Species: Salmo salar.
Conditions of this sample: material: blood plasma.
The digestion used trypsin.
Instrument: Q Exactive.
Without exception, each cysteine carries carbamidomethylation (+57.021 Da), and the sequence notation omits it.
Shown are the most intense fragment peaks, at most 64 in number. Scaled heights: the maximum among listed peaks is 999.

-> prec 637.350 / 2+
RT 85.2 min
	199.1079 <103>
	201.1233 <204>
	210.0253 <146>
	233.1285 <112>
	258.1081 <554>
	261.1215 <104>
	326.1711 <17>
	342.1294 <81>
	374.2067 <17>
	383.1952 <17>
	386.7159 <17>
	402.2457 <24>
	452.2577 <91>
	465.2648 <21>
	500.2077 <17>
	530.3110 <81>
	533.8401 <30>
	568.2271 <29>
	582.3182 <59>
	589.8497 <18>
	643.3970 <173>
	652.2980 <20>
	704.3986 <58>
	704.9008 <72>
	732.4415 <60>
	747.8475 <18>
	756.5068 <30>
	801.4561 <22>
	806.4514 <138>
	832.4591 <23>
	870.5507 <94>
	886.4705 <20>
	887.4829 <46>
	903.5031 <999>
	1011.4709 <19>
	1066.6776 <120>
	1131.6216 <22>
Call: AADIPYLQNLR - near certain, 99%
Modifications: none | Share of listed intensity explained: 64% | Cleavages seen: 7 of 10 | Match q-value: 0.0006 | Organism: Salmo salar | Precursor neutral mass: 1272.685 Da | Residues the ladder does not order: N9-R11
Peak labels:
ion	m/z
internal PY-CO	233.1285
b3	258.1081
internal PY	261.1215
internal DIP	326.1711
internal IPY	374.2067
y3	402.2457
y7++	452.2577
y4	530.3110
y5	643.3970
y6	806.4514
y7-NH3	886.4705
y7	903.5031
y9	1131.6216